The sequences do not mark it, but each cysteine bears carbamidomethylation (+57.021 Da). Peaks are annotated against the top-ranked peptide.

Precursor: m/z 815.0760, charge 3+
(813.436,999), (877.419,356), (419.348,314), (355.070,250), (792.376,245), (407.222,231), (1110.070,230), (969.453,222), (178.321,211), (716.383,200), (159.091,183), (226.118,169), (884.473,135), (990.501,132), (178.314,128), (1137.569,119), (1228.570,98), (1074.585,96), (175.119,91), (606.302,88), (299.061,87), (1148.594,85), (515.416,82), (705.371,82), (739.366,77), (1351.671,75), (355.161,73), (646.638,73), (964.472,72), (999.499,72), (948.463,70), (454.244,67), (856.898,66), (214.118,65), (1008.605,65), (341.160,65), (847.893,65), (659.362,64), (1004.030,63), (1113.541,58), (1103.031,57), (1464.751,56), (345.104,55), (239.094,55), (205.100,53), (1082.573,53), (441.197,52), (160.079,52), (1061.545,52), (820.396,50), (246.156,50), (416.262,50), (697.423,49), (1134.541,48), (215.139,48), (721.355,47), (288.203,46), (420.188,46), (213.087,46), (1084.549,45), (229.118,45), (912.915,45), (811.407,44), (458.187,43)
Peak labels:
* 159.091 = immonium W
* 175.119 = y1
* 205.100 = a2
* 226.118 = APG internal
* 246.156 = y2
* 341.160 = PGW internal
* 345.104 = DND internal
* 407.222 = y8++
* 416.262 = y4
* 454.244 = PGWI internal
* 458.187 = LDND internal
* 659.362 = y6
* 716.383 = y7
* 813.436 = y8
* 884.473 = y9
* 999.499 = y10
* 1084.549 = b10-H2O
* 1113.541 = y11
* 1228.570 = y12
Suggested sequence: MTPGWITTTLLDNDAPGGWAVAR
Assignment confidence: 0.90
Molecular formula: C109H167N29O33S
Mass error: +2.4 ppm
Intensity explained: 38%
Bond coverage: 10 of 22
Observed mass: 2442.206 Da
Residues whose order the peaks leave open: M1-L11, G18-W19, A20-V21

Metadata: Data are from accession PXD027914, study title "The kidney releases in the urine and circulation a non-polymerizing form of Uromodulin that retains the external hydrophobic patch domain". Conditions of this sample: organism: Homo sapiens; method: Orbitrap Fusion Lumos, trypsin digest, EThcD. Proteins were subjected to digestion with trypsin. Fragmentation = HCD.